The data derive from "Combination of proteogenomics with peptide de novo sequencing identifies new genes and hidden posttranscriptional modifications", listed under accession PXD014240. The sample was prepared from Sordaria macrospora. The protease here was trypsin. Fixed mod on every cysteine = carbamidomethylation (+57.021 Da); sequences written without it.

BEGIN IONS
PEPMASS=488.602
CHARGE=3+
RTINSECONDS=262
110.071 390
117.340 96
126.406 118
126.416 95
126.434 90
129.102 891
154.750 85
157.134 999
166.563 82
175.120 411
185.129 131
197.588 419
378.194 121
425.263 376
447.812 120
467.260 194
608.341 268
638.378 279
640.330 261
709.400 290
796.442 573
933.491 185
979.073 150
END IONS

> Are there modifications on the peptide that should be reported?
Yes. To report: oxidation on M5.

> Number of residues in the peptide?
Length: 13 residues.

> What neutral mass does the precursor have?
Take the m/z, subtract 1.00728, multiply what remains by 3, and you get 1462.784 Da.

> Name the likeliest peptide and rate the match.
ALKAM[Oxidation]HSANVLHR
Estimated probability: 0.99
Competing matches: none close

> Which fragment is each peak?
m/z 175.12: y1 +R
m/z 425.26: y3 +LH
m/z 638.38: y5 +NV
m/z 709.40: y6 +A
m/z 796.44: y7 +S
m/z 933.49: y8 +H
m/z 467.26: y8^2+
m/z 640.33: y11^2+ +KAM[Oxidation]
m/z 185.13: b2 +AL
m/z 378.19: b7^2+
m/z 608.34: y11-CH4SO^2+
m/z 157.13: a2
m/z 110.07: immonium H

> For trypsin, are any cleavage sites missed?
1, located after K3.

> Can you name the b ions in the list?
b2 and b7.

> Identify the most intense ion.
The annotation at m/z 157.134 is a2, which stands for the first 2 residues (AL), charge 1+, minus CO.